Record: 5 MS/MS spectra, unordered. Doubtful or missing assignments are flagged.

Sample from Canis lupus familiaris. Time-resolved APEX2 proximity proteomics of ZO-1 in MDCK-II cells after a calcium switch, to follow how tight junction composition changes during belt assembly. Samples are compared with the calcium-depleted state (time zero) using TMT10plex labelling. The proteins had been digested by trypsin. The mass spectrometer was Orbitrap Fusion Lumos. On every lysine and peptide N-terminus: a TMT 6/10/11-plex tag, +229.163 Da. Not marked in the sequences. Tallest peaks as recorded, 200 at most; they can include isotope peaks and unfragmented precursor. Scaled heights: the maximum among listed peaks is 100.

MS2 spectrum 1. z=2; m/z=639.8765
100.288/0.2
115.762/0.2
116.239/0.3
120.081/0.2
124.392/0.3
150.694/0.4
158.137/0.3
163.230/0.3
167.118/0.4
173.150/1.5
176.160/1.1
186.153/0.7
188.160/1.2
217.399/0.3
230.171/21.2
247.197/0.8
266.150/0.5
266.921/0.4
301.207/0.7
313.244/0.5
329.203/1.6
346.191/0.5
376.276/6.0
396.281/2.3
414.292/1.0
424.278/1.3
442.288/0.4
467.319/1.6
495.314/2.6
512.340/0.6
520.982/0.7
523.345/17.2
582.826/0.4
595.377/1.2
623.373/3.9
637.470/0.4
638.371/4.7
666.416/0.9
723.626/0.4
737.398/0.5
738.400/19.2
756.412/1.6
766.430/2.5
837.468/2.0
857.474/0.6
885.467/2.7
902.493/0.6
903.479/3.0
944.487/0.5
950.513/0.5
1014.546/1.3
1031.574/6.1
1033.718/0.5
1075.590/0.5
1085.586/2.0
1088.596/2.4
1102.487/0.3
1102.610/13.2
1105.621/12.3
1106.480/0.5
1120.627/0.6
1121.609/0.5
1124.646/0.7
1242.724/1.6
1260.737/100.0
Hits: no confident match

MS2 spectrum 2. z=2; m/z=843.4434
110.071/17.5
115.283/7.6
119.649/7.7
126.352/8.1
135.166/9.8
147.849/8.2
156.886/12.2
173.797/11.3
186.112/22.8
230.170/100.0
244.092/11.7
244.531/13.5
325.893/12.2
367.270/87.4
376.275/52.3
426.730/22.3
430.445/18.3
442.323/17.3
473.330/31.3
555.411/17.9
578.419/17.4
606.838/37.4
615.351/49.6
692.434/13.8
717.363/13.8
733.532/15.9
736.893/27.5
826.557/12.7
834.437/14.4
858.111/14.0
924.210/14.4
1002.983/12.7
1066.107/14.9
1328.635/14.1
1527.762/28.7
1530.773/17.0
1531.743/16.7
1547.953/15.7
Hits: no reliable match

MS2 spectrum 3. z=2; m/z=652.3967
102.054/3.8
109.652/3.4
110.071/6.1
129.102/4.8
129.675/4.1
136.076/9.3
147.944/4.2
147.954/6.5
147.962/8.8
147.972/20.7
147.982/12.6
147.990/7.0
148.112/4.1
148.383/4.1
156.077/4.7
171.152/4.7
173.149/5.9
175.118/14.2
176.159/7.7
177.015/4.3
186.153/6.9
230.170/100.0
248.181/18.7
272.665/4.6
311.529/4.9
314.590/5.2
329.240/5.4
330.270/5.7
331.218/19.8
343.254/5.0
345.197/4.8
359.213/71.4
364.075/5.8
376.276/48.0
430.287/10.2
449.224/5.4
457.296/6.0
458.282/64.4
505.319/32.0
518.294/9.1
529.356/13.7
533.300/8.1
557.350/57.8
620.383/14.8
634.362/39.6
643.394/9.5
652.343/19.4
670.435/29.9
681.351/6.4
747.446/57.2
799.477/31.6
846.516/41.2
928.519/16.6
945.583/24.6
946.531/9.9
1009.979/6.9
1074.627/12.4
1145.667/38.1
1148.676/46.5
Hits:
1) EVVLEEK (probable)
Modified residues: only the fixed ones
Mass error: -0.9 ppm
Backbone bonds with an ion: 6 of 6
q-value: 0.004
Fragment matches: 376.28 y1+, 505.32 y2+, 634.36 y3+, 747.45 y4+, 846.52 y5+, 945.58 y6+, 359.21 b1+, 458.28 b2+, 557.35 b3+, 670.44 b4+, 799.48 b5+, 928.52 b6+, 331.22 a1+, 430.29 a2+, 529.36 a3+, 643.39 prec-H2O++, 102.05 imm(E), 230.17 whole tag

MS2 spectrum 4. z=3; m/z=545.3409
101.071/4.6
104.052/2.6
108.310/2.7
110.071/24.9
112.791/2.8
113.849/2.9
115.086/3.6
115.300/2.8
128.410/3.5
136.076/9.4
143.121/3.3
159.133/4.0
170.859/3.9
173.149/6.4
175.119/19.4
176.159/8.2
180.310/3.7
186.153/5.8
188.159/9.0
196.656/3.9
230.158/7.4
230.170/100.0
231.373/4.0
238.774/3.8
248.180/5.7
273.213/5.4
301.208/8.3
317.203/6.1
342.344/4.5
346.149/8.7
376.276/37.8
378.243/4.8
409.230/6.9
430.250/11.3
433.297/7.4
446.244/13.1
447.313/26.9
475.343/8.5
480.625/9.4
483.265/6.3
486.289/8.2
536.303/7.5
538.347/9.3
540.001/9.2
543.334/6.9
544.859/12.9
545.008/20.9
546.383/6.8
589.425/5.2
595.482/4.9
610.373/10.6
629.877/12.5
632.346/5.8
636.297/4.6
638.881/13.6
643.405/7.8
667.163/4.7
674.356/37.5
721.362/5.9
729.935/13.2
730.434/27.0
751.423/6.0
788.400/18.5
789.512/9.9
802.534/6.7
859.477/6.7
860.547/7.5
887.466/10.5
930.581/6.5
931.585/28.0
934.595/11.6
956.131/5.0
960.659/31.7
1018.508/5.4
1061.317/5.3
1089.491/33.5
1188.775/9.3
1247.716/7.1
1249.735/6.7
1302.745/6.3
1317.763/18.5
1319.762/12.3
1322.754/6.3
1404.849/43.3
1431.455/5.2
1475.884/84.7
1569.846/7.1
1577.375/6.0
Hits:
1) SEIDNLKK (probable)
Modified residues: only the fixed ones
Mass error: -0.6 ppm
Backbone bonds with an ion: 6 of 7
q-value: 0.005
Fragment matches: 376.28 y1+, 960.66 y4+, 538.35 y5++, 1188.78 y6+, 317.20 b1+, 446.24 b2+, 674.36 b4+, 788.40 b5+, 629.88 b7++, 230.17 whole tag

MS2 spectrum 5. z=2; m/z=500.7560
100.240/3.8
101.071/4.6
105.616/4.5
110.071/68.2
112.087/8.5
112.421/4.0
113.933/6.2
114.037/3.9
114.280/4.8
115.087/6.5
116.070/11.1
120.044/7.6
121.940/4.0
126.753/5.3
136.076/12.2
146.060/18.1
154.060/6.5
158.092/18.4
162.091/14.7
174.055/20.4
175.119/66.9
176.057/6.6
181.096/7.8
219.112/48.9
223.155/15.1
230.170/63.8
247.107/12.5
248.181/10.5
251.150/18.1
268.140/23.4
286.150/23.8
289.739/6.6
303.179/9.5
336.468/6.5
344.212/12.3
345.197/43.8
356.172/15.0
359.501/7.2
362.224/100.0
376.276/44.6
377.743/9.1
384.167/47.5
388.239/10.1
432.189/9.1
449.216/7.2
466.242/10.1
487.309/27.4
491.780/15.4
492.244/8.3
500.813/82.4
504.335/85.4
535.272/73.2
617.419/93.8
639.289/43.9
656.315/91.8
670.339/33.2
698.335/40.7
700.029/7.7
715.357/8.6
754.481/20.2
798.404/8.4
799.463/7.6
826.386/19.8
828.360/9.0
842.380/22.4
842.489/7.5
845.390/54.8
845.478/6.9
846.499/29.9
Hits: unknown